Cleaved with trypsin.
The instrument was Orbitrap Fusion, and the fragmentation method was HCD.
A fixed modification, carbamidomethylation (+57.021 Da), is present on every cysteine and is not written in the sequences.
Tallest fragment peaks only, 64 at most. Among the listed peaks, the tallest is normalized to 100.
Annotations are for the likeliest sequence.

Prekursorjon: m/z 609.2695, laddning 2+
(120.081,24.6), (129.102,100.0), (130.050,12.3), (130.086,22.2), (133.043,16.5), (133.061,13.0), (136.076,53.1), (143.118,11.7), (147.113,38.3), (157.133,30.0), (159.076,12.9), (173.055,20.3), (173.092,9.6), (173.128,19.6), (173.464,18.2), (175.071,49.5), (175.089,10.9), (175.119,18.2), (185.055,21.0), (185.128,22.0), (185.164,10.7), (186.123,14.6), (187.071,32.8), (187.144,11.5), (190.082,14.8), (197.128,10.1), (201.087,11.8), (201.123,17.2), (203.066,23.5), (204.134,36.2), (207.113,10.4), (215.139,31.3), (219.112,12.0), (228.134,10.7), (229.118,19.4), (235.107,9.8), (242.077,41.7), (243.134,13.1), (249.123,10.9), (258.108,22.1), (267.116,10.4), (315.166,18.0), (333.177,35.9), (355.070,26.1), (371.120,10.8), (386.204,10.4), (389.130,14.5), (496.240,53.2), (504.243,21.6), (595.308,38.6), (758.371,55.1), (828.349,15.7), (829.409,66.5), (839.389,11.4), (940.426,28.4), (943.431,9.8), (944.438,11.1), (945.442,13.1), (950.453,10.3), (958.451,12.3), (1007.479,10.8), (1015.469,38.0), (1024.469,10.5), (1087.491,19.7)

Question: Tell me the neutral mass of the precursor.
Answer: From (m/z − 1.00728) × 2 we get 1216.524 Da.

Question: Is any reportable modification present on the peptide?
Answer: Modifications to report: none.

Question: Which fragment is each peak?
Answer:
y1-H2O	129.102
y1-NH3	130.086
immonium Y	136.076
y1	147.113
internal GE-CO	159.076
internal EA-CO	173.092
a2	175.071
b2-H2O	185.055
y2-H2O	186.123
internal GE	187.071
internal EA	201.087
b2	203.066
y2	204.134
internal AY-CO	207.113
internal AY	235.107
b3-H2O	242.077
internal GEA	258.108
y3-H2O	315.166
y3	333.177
b4-H2O	371.120
b4	389.130
y4	496.240
y5	595.308
y6	758.371
y7	829.409
y8	958.451
y9	1015.469

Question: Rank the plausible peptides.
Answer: DSGEAYVYEGK, probability 99%

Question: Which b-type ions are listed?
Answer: b2 and b4.

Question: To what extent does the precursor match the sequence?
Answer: From the calculated m/z, 609.2697, an error of -0.3 ppm follows.